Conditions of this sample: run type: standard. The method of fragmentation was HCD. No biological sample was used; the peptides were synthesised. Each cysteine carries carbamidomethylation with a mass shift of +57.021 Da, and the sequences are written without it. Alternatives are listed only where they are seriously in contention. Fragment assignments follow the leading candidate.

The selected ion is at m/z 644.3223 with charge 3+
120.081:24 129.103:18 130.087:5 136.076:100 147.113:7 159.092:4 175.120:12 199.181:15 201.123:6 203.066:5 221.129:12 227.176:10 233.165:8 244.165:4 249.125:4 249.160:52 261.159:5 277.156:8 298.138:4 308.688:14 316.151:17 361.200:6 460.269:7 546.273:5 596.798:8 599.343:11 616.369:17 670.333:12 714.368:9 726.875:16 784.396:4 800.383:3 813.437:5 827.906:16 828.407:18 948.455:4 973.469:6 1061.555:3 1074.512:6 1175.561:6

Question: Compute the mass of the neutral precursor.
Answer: A neutral mass of 1929.945 Da follows from (m/z − 1.00728) × 3.

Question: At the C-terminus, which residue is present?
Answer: R, that is, arginine.

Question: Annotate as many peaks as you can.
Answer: 175.12 y1 +R, 361.20 y2 +W, 616.37 y4 +VR, 308.69 y4++, 546.27 y8++, 596.80 y9++ +T, 670.33 y10++ +F, 726.88 y11++ +L, 784.40 y12++ +D, 827.91 y13++ +S, 277.16 b2 +YL, 599.34 y4-NH3, 714.37 y5-NH3, 813.44 y6-NH3, 973.47 y7-NH3, 1074.51 y8-NH3, 1175.56 y9-NH3, 249.16 a2, 201.12 internal LS, 203.07 internal SD, 221.13 internal FT-CO, 233.17 internal LF-CO, 249.13 internal FT, 261.16 internal LF, 298.14 internal LSD-H2O, 316.15 internal LSD, 120.08 F immonium, 136.08 Y immonium, 159.09 W immonium, 828.41 y13++ M+1

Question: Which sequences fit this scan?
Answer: YLSDLFTTCVDVRWR
Assignment confidence: 99%

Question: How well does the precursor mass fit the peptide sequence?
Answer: The expected m/z is 644.3208, making the error +2.3 ppm.

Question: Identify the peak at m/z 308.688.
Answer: The m/z 308.688 peak is y4++, meaning the last 4 residues (VRWR), charge 2+.

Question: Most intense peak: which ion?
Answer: That peak, m/z 136.076, is Y immonium: the immonium ion of tyrosine.

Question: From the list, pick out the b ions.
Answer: b2.